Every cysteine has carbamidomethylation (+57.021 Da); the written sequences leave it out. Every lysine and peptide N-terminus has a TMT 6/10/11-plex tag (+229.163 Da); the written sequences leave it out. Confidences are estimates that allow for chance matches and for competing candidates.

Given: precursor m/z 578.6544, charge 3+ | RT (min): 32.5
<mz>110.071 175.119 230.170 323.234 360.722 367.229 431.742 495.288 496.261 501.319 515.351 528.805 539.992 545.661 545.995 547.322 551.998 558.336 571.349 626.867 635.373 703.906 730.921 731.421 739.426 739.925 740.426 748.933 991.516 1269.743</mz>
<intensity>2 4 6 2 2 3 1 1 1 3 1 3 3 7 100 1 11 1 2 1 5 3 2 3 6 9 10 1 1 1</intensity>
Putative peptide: HQAS(+79.97)INELKR (99%)
Molecular formula: C66[13C]8H127N20[15N]2O23P
Monoisotopic mass: 1732.9391 Da
Matched intensity: 67%
Bond coverage: 5 of 9
Order taken from the database: A3-S4, I5-E7, L8-K9
Peak assignments:
imm(H): 110.071
y1: 175.119
intact tag: 230.170
y3^2: 323.234
b1: 367.229
b6-H3PO4^2: 431.742
b2: 495.288
b7-H3PO4^2: 496.261
y6^2: 501.319
y2-NH3: 515.351
parent-H3PO4^3: 545.995
y8-H3PO4^2: 571.349
y9-H3PO4^2: 635.373
b7-H3PO4: 991.516
y9-H3PO4: 1269.743

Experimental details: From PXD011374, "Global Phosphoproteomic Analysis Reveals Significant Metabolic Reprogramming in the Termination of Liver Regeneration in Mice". Derived from Mus musculus. Liver lysed in 8 M urea, reduced, alkylated and trypsin-digested. Peptides TMT-labelled and pooled, fractionated by high-pH reverse-phase HPLC into 12 fractions, IMAC phosphopeptide enrichment, then LC-MS/MS on a Q Exactive Plus. Experimental condition: material: liver; extract: phosphopeptides (IMAC enrichment). Proteins were proteolysed with trypsin. Instrument used: Q Exactive Plus. Fragmentation used: HCD.